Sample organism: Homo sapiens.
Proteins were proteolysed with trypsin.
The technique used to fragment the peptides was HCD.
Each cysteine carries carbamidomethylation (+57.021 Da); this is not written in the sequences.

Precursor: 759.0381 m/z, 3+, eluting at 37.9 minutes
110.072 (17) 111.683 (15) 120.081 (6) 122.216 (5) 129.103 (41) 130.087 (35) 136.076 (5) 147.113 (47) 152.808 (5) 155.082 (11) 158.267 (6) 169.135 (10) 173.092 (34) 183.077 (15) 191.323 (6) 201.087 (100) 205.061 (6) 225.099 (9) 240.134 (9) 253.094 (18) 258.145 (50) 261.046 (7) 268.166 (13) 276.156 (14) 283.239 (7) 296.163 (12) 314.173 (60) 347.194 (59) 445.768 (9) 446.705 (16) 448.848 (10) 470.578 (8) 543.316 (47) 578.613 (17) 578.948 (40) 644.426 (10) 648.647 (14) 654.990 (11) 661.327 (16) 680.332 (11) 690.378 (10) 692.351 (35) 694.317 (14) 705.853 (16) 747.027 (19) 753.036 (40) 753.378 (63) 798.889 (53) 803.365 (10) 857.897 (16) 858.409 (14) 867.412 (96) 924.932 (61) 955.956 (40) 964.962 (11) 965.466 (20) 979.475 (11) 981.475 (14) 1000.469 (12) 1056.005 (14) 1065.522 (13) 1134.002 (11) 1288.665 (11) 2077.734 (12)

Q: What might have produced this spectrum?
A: EALIDHGEEFSGRGSFPVAEK
Confidence: near certain, 99%

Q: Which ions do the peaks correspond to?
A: 147.113: y1+; 276.156: y2+; 347.194: y3+; 543.316: y5+; 690.378: y6+; 705.853: y13++; 798.889: y15++; 867.412: y16++; 924.932: y17++; 981.475: y18++; 692.351: y19+++; 201.087: b2+; 314.173: b3+; 964.962: b18++; 129.103: y1-H2O+; 130.087: y1-NH3+; 258.145: y2-H2O+; 858.409: y16-H2O++; 183.077: b2-H2O+; 296.163: b3-H2O+; 661.327: b6-H2O+; 857.897: b16-H2O++; 955.956: b18-H2O++; 1056.005: b20-H2O++; 173.092: a2+; 753.036: parent-H2O+++; 225.099: internal-DH-CO; 253.094: internal-DH; 268.166: internal-PVA; 110.072: H immonium; 120.081: F immonium; 965.466: b18++ iso1